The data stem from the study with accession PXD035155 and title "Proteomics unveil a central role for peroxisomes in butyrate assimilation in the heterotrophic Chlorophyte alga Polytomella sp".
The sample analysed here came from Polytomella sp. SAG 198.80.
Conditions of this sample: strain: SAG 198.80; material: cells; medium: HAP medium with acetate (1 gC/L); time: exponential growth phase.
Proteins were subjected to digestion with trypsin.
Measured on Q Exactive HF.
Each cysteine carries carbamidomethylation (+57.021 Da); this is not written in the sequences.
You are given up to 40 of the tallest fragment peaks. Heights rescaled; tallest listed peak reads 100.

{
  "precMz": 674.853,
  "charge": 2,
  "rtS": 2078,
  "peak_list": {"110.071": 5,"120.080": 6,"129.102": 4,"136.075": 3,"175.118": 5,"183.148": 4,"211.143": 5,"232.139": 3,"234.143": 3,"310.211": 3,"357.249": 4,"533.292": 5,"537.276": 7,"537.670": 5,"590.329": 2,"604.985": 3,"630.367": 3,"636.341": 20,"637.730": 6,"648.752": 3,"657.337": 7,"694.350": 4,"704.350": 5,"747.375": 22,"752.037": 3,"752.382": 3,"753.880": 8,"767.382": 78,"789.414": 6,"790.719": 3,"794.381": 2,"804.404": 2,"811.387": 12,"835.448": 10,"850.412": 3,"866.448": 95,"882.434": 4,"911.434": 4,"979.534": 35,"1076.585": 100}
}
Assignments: 175.118 = y1 +R; 537.276 = y4 +QAY; 636.341 = y5 +V; 767.382 = y6 +M; 866.448 = y7 +V; 979.534 = y8 +L; 1076.585 = y9 +P; 183.148 = int PL-CO; 211.143 = int PL; 310.211 = int PLV; 136.075 = imm(Y)
Plausible peptides:
1. ASNPLVMVQAYR: firm
Mods: none
Calculated mass: 1347.6969 Da
Explained intensity: 70%
Cleavages seen: 7 of 11
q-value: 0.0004
Precursor neutral mass: 1347.691 Da
Stretches of unproven order: A1-N3, Q9-Y11